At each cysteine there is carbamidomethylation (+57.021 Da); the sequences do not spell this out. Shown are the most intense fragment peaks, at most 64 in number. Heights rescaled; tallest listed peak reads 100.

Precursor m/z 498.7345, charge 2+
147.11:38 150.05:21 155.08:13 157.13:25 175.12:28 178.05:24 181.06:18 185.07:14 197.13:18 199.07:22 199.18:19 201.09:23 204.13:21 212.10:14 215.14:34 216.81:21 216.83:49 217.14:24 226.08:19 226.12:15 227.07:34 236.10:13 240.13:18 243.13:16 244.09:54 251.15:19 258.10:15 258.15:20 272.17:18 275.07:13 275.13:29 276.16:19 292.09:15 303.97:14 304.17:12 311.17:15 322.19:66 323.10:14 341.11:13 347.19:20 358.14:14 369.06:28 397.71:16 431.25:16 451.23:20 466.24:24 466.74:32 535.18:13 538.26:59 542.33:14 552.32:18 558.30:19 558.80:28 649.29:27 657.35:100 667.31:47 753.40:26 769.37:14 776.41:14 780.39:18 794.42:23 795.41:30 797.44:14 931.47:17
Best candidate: ESLESEFR (confident)
PTMs: none | Elemental formula: C42H65N11O17 | Monoisotopic mass: 995.4560 Da | Mass error: -1.5 ppm | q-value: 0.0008 | Neutral mass: 995.454 Da
Fragment ions: y1 at 175.12 | y2 at 322.19 | y3 at 451.23 | y4 at 538.26 | y5 at 667.31 | y6 at 780.39 | y2-H2O at 304.17 | y5-H2O at 649.29 | b2-H2O at 199.07

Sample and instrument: The sample material stems from Bos taurus. Recorded for this sample: material: hypothalamic arcuate nucleus. The sample was digested using trypsin. Instrument: Q Exactive HF, HCD.